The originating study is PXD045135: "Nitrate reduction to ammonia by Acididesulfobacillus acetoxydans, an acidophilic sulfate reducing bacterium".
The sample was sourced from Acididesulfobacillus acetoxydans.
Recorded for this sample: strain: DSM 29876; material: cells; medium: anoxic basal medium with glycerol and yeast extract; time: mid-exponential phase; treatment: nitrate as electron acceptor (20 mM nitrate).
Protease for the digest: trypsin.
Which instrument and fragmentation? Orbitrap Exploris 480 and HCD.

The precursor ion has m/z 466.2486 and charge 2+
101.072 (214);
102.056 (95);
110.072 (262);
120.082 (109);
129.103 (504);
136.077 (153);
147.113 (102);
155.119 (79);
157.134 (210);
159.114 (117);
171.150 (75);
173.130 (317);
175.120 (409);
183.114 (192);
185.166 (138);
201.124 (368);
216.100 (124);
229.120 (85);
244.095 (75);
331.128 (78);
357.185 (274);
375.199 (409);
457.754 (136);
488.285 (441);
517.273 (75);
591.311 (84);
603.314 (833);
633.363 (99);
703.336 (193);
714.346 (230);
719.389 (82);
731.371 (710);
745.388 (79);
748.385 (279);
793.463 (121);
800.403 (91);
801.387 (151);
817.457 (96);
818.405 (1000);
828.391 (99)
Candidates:
#1 LSQDIAER (0.99)
PTMs: none
Formula: C38H66N12O15
Calculated monoisotopic mass: 930.4771 Da
Matched intensity: 61%
Cleavages seen: 6 of 7
Organism: Acididesulfobacillus acetoxydans
Measured neutral mass: 930.483 Da
Assignments:
101.072 (214) [immonium Q];
102.056 (95) [immonium E];
110.072 (262) [?];
120.082 (109) [?];
129.103 (504) [?];
136.077 (153) [?];
147.113 (102) [?];
155.119 (79) [?];
157.134 (210) [?];
159.114 (117) [?];
171.150 (75) [?];
173.130 (317) [a2];
175.120 (409) [y1];
183.114 (192) [b2-H2O];
185.166 (138) [?];
201.124 (368) [b2];
216.100 (124) [int. SQ];
229.120 (85) [int. DI];
244.095 (75) [int. QD];
331.128 (78) [int. SQD];
357.185 (274) [?];
375.199 (409) [y3];
457.754 (136) [?];
488.285 (441) [y4];
517.273 (75) [?];
591.311 (84) [?];
603.314 (833) [y5];
633.363 (99) [?];
703.336 (193) [?];
714.346 (230) [y6-NH3];
719.389 (82) [?];
731.371 (710) [y6];
745.388 (79) [?];
748.385 (279) [?];
793.463 (121) [?];
800.403 (91) [?];
801.387 (151) [?];
817.457 (96) [?];
818.405 (1000) [y7];
828.391 (99) [?]